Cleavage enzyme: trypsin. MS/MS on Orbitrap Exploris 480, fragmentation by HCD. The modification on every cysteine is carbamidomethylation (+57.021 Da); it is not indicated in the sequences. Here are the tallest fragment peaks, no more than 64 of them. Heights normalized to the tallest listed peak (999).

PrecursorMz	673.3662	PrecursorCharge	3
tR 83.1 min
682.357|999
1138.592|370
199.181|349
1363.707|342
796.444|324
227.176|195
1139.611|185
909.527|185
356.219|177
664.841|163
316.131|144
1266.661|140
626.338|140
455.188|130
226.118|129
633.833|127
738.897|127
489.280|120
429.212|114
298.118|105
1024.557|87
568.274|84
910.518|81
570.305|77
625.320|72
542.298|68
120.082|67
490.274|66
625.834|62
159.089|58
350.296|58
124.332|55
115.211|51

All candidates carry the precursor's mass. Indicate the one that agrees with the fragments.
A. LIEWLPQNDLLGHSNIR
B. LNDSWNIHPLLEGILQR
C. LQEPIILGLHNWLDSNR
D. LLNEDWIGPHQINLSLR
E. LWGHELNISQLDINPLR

Candidate A.

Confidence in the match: firm
Assigned peaks: y(4) at 489.280, y(5) at 626.338, y(7) at 796.444, y(8) at 909.527, y(9) at 1024.557, y(10) at 1138.592, y(11) at 1266.661, y(11)^2+ at 633.833, y(12) at 1363.707, y(12)^2+ at 682.357, y(13)^2+ at 738.897, b(2) at 227.176, b(3) at 356.219, b(4) at 542.298, y(11)-NH3^2+ at 625.320, a(2) at 199.181, internal PQ at 226.118, internal EW-H2O at 298.118, internal EW at 316.131, internal IEW at 429.212, internal PQND at 455.188, internal PQNDL at 568.274, imm W at 159.089